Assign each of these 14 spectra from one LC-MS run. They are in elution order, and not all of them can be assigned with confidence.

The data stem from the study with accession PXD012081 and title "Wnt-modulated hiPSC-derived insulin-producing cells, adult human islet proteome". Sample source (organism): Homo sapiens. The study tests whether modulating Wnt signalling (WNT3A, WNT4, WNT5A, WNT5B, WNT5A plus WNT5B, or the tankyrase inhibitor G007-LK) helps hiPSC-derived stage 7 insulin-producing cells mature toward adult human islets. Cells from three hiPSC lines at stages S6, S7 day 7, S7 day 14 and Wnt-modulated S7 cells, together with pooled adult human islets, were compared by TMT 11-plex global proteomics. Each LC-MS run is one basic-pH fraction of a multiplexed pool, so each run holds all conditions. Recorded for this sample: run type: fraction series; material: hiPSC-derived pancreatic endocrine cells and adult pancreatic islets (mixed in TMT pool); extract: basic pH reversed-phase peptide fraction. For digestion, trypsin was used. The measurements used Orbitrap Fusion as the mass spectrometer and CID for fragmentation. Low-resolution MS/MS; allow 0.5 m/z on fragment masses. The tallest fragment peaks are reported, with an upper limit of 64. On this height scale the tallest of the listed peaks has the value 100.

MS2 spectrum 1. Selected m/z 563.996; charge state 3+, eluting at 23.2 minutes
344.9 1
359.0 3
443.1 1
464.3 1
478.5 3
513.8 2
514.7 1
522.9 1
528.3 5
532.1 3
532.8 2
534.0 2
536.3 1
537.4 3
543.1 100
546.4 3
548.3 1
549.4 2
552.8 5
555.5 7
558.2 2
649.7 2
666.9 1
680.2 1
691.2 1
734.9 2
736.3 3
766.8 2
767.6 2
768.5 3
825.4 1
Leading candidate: [TMT6plex]-EK[TMT6plex]PAAVATAM[Oxidation]AR (90%)
Bonds covered: 0 of 11 | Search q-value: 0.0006 | Order taken from the database: E1-R12

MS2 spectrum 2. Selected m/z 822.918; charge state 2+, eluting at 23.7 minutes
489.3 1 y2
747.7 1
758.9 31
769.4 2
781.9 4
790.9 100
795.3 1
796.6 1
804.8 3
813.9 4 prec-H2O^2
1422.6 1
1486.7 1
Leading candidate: [TMT6plex]-ESGM[Oxidation]TM[Oxidation]EELK[TMT6plex] (60%); something else (40%)

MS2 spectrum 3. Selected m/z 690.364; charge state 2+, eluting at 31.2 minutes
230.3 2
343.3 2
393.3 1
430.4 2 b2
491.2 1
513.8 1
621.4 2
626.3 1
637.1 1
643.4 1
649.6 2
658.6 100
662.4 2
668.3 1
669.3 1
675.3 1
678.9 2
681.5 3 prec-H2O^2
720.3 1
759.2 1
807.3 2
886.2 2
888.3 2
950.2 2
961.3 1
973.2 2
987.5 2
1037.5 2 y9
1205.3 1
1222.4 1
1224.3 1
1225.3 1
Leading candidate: [TMT6plex]-LSPYPSSPM[Oxidation]R (90%)
Bonds covered: 2 of 9 | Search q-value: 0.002 | Order taken from the database: P3-R10

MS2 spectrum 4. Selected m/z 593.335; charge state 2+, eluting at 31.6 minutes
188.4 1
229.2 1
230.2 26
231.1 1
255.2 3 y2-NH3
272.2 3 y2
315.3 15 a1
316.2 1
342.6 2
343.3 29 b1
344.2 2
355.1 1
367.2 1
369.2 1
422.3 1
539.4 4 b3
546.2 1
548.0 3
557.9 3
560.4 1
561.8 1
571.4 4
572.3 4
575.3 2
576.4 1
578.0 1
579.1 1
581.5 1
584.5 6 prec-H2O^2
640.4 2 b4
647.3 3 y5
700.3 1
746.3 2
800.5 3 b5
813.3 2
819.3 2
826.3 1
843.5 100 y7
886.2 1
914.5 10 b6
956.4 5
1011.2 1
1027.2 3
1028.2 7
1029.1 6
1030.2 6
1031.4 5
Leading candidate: [TMT6plex]-LPVTC[Carbamidomethyl]NPR (99%)
Bonds covered: 5 of 7 | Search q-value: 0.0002 | Order taken from the database: P2-V3, P7-R8

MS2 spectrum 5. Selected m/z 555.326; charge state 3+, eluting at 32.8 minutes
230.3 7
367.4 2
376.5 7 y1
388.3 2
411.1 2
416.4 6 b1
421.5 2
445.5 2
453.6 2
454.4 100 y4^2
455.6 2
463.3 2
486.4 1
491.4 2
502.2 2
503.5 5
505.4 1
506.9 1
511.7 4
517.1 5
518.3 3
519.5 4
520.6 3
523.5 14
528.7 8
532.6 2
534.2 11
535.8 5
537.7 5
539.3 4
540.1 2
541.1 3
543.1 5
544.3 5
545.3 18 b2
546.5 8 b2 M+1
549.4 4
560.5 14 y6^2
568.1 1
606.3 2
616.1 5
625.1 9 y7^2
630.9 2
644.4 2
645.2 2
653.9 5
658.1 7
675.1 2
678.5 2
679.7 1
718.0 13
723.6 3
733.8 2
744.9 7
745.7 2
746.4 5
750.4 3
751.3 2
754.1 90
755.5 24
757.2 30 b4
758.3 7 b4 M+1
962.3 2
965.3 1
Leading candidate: [TMT6plex]-WEPDSSK[TMT6plex]K[TMT6plex] (99%)
Bonds covered: 4 of 7 | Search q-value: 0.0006 | Order taken from the database: P3-D4, S5-K7

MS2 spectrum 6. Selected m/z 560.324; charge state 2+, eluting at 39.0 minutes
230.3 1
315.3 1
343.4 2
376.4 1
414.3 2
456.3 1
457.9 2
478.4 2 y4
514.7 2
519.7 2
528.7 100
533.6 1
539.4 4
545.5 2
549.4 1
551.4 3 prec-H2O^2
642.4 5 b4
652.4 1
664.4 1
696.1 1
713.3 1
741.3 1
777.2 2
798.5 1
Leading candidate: [TMT6plex]-ILGEVGM[Oxidation]R (90%)
Bonds covered: 1 of 7 | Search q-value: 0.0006 | Order taken from the database: I1-E4, V5-R8

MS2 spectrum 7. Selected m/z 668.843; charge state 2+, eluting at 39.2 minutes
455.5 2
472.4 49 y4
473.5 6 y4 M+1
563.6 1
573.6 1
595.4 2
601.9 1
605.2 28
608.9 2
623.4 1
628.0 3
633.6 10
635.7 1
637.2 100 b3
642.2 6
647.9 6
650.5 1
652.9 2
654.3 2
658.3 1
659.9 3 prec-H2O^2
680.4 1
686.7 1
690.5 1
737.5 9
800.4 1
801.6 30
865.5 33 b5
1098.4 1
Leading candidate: [TMT6plex]-M[Oxidation]LM[Oxidation]LDPAER (85%); something else (15%)
Bonds covered: 2 of 8 | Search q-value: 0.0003 | Order taken from the database: M1-M3, L4-D5, P6-R9

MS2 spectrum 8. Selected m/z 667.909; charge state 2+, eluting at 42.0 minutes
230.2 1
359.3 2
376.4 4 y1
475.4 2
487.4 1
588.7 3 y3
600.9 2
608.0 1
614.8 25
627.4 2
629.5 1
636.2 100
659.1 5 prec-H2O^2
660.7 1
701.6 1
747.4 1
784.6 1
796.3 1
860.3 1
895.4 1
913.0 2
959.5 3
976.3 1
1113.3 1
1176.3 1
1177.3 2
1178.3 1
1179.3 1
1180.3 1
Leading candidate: [TMT6plex]-EQM[Oxidation]ILVK[TMT6plex] (90%)
Bonds covered: 2 of 6 | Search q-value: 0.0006 | Order taken from the database: E1-I4, L5-V6

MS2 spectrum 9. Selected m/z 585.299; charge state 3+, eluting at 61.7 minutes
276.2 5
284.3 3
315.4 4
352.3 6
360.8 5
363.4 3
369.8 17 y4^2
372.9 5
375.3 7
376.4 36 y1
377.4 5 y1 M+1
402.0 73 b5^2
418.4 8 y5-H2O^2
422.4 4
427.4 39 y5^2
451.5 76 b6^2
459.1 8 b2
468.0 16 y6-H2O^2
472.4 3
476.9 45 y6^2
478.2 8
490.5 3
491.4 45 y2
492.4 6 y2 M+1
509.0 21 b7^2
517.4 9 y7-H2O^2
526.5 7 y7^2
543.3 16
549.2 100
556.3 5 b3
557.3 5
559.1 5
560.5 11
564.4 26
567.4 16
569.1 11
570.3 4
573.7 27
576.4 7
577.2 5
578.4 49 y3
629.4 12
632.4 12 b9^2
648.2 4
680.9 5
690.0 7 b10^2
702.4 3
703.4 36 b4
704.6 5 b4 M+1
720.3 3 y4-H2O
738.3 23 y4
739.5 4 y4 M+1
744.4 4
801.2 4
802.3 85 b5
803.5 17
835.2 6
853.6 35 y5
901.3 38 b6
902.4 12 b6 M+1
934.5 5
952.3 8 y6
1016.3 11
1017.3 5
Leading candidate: [TMT6plex]-NDPFVVDC[Carbamidomethyl]SDK[TMT6plex] (99%)
Bonds covered: 9 of 10 | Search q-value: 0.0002 | Order taken from the database: N1-D2

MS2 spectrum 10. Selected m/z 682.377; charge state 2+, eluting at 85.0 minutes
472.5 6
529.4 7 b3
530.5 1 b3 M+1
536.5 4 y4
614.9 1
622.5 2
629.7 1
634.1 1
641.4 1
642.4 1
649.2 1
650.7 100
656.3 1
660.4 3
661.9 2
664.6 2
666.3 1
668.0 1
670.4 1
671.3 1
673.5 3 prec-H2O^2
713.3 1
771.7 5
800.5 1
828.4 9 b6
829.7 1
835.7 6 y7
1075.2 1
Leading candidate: [TMT6plex]-ALDLADM[Oxidation]ITR (90%)
Bonds covered: 2 of 9 | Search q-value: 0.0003 | Order taken from the database: A1-D3, L4-D6, M7-R10

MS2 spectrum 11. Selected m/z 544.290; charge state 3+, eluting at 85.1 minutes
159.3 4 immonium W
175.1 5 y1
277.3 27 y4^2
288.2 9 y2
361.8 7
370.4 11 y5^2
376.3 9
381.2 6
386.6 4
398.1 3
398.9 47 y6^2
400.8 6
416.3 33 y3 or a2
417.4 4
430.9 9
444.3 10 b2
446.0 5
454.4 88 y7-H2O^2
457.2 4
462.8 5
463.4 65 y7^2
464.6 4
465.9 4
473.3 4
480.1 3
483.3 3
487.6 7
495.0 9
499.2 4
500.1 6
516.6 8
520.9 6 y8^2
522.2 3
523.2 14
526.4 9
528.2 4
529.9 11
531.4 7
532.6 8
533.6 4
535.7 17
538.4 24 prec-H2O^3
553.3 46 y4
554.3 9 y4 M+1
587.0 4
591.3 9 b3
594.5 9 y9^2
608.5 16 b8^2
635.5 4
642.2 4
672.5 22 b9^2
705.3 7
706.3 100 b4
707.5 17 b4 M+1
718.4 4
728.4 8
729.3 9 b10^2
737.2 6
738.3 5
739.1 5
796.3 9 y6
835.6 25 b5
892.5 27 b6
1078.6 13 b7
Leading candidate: [TMT6plex]-TLFDEGWHQIR (99%)
Bonds covered: 9 of 10 | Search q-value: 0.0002 | Order taken from the database: T1-L2

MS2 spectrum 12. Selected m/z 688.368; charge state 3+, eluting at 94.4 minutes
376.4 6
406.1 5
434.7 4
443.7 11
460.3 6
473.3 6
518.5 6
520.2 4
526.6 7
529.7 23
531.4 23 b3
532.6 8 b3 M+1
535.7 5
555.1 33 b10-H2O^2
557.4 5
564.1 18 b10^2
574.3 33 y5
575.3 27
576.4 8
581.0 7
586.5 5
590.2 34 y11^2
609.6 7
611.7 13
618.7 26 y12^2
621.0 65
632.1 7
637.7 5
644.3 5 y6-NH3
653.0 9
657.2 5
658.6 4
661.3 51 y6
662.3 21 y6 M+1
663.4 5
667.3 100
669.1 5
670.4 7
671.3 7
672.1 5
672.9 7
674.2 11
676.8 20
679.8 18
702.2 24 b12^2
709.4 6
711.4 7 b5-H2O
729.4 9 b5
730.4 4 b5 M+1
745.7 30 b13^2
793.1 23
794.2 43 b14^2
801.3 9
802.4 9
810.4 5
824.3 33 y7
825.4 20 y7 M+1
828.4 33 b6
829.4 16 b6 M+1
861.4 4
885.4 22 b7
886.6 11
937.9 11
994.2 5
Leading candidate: [TMT6plex]-TSLPTVGPSGLYSPSTNR (99%)
Bonds covered: 9 of 17 | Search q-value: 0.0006 | Order taken from the database: T1-L3, P4-T5, P8-G10, S15-R18

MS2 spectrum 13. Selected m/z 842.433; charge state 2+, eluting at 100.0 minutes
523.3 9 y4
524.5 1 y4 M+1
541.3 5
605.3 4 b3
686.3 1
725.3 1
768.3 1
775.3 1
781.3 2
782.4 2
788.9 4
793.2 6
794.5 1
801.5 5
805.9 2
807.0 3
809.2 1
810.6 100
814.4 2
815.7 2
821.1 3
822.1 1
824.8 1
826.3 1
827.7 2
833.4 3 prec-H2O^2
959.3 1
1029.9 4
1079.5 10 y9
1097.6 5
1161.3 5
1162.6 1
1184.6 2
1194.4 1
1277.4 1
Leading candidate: [TMT6plex]-LM[Oxidation]DLQLSDSNFR (90%)
Bonds covered: 2 of 11 | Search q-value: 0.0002 | Order taken from the database: L1-D3, L4-D8, S9-R12

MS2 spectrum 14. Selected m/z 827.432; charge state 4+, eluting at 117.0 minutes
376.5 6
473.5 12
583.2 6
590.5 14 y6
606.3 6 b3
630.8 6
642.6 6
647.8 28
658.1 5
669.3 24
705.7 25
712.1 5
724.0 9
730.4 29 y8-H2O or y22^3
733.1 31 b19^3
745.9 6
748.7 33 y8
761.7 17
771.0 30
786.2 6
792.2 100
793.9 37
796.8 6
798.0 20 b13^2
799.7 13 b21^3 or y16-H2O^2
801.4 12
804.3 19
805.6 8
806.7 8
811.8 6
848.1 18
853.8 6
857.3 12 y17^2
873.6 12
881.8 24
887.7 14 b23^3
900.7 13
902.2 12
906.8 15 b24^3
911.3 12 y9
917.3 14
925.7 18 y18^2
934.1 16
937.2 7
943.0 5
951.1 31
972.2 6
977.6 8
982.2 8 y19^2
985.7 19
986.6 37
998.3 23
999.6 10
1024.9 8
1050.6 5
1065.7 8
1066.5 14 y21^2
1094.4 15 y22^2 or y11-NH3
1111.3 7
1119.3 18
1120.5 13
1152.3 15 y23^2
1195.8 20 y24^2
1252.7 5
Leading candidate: [TMT6plex]-NYVVVLSDGPALHPAHAPQISYTGPSSSGR (99%)
Bonds covered: 12 of 29 | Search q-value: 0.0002 | Order taken from the database: N1-V3, V4-L6, D8-G9, P10-A11, P14-Q19, I20-S21, P25-R30